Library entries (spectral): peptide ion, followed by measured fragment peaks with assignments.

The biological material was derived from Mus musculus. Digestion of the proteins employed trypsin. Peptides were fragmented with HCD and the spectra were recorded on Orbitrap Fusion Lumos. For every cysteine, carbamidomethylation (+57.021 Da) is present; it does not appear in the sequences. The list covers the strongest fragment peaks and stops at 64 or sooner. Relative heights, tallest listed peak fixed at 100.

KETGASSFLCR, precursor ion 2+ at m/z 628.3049
129.102	93	?
136.075	14	?
147.112	10	?
155.081	33	?
173.092	24	?
175.118	13	y1
178.260	26	?
183.076	28	?
201.087	17	?
210.024	8	?
213.088	7	?
222.123	8	?
233.094	7	?
240.134	56	b2-H2O
241.082	26	?
258.145	31	b2
259.092	25	?
266.124	7	?
276.155	15	?
312.119	19	?
330.129	7	?
344.126	10	?
359.192	7	b3
387.182	8	?
390.248	10	?
405.195	8	?
422.214	10	?
441.161	12	?
467.711	12	?
476.233	9	?
531.759	16	?
553.252	10	?
577.281	10	?
589.340	12	?
595.301	9	y4
610.298	9	?
610.794	10	?
611.283	19	?
619.302	22	p-H2O++
619.797	31	p-NH3++
646.804	24	?
678.314	8	?
682.334	11	y5
708.321	14	?
709.336	13	?
712.324	19	?
751.341	7	?
768.348	8	?
769.370	28	y6
770.364	11	?
776.844	15	?
777.336	8	?
840.394	15	?
841.380	10	?
890.421	27	?
897.425	37	y8
916.403	10	?
934.417	91	?
936.412	16	?
998.472	100	y9
1062.506	12	?
1109.499	8	y10-H2O
1127.514	63	y10
1191.542	8	?
Match probability: 99%

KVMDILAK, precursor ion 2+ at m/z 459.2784
120.080	10	?
129.102	50	y1-H2O
130.086	7	y1-NH3
136.075	9	?
147.112	11	y1
156.008	4	?
173.128	10	?
175.119	13	?
178.258	7	?
183.149	8	?
201.122	6	y2-NH3
204.133	4	?
218.149	8	y2
223.155	4	?
226.118	4	?
227.175	3	?
232.008	23	?
232.140	3	?
237.135	6	?
244.165	3	?
246.127	4	?
249.988	17	?
250.017	100	?
251.103	20	?
251.149	4	?
261.155	6	?
267.998	6	?
331.008	4	?
331.234	5	y3
336.165	4	?
338.980	9	?
346.142	4	?
352.031	8	?
360.158	6	?
371.239	7	?
380.719	7	?
383.008	5	?
437.260	7	?
442.268	4	?
444.317	5	y4
450.251	4	?
450.762	9	p-NH3++
464.300	3	?
470.304	4	?
495.279	3	?
495.832	4	?
517.278	3	?
518.297	3	?
534.267	6	?
548.232	4	?
552.277	5	?
559.338	4	y5
584.349	7	?
587.325	4	b5
619.303	4	?
632.339	31	?
633.334	6	?
639.307	14	?
647.301	5	?
672.367	3	y6-H2O
690.387	20	y6
760.420	5	?
771.438	3	b7
789.459	15	y7
Match probability: 99%